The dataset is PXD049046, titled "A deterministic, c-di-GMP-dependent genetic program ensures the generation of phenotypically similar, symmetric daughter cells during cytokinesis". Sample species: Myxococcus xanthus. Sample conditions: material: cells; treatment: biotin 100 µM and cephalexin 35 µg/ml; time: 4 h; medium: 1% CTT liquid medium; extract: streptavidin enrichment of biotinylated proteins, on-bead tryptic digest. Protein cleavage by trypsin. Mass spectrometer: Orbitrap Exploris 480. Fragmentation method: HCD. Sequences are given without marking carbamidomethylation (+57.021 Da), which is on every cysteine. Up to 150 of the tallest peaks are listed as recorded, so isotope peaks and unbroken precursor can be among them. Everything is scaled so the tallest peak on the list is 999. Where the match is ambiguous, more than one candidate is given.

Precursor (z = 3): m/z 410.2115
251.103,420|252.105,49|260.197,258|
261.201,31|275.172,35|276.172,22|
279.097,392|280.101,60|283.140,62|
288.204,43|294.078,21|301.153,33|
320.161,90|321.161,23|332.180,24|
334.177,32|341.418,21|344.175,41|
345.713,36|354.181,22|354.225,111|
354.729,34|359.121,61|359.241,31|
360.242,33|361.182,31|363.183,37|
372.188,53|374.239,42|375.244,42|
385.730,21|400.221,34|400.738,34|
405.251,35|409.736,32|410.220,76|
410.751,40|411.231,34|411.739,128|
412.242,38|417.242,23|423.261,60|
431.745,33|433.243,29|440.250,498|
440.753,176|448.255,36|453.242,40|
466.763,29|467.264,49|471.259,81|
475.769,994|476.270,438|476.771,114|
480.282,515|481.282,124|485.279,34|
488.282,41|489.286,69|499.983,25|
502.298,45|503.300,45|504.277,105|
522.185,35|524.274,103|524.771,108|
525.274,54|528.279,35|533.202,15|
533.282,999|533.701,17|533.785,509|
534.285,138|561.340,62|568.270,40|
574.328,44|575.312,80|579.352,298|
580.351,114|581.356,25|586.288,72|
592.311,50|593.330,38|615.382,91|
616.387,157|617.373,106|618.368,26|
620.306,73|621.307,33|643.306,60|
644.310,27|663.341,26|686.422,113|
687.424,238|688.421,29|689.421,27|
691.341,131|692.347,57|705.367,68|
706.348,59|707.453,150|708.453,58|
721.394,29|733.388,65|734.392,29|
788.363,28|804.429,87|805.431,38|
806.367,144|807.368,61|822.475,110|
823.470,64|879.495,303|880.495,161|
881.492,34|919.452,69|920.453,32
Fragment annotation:
y2 +LK: 260.197
y3 +Y: 423.261
y4 +G: 480.282
y5 +V: 579.352
y6 +K: 707.453
y6++: 354.225
y7 +D: 822.475
y8 +G: 879.495
y8++: 440.250
y9++ +A: 475.769
y10++ +D: 533.282
b2 +YD: 279.097
b5 +AGD: 522.185
b8 +KVG: 806.367
y3-H2O: 405.251
y6-NH3++: 345.713
y9-H2O++: 466.763
y10-H2O++: 524.274
y10-NH3++: 524.771
b8-H2O: 788.363
a2: 251.103
int(GDK): 301.153
int(VGY): 320.161
int(GYL): 334.177
int(DAGD): 359.121
int(AGDK): 372.188
int(GDKV): 400.221
int(VGYL): 433.243
int(KVGY): 448.255
a2 13C: 252.105
y2 13C: 261.201
b2 13C: 280.101
int(VGY) 13C: 321.161
y6++ 13C: 354.729
y8++ 13C: 440.753
y9++ 13C: 476.270
y9++ 13C2: 476.771
y4 13C: 481.282
y10-NH3++ 13C: 525.274
y10++ 13C: 533.785
y10++ 13C2: 534.285
y5 13C: 580.351
y5 13C2: 581.356
y6 13C: 708.453
b8 13C: 807.368
y8 13C: 880.495
y8 13C2: 881.492
Possible sequences: {"YDAGDKVGYLK": "high"}
Precursor error: -0.7 ppm; Bonds covered: 9 of 10; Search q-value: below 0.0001; Observed mass: 1227.613 Da; Order taken from the database: L10-K11
Apparently also in the isolation window: MAIQVGAK, 2+, precursor 409.23. Ions: y3 275.172, y4 374.239, y5 502.298, y6 615.382, y7 686.422